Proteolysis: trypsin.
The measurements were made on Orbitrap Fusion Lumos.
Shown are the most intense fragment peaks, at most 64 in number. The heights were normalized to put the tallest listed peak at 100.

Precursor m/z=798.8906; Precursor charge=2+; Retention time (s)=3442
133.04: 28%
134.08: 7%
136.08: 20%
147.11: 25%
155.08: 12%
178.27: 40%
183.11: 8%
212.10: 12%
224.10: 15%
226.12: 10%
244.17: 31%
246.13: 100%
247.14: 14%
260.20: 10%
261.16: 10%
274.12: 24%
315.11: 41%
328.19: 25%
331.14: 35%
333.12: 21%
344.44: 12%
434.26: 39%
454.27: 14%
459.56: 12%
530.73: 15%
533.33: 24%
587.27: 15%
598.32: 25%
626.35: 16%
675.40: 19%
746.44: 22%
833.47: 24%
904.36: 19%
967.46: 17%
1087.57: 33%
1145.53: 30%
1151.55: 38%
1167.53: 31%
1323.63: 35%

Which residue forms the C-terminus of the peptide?
The residue is lysine (K).

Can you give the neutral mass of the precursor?
(m/z − 1.00728) × 2 = 1595.767 Da.

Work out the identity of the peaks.
147.11 (y1 +K); 260.20 (y2 +L); 434.26 (y4 +SS); 533.33 (y5 +V); 675.40 (y7 +AA); 746.44 (y8 +A); 833.47 (y9 +S); 333.12 (b3 +ATC(cam)); 1087.57 (y12-CH4SO); 155.08 (b2-H2O); 315.11 (b3-H2O); 904.36 (b9-H2O); 331.14 (int(C(cam)IG))

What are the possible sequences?
ATC(cam)IGM(ox)NSAAAVSSLK
Confidence: confident, 99%

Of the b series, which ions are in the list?
b3.

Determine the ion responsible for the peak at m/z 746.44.
m/z 746.44 is y8: the last 8 residues (AAAVSSLK), charge 1+.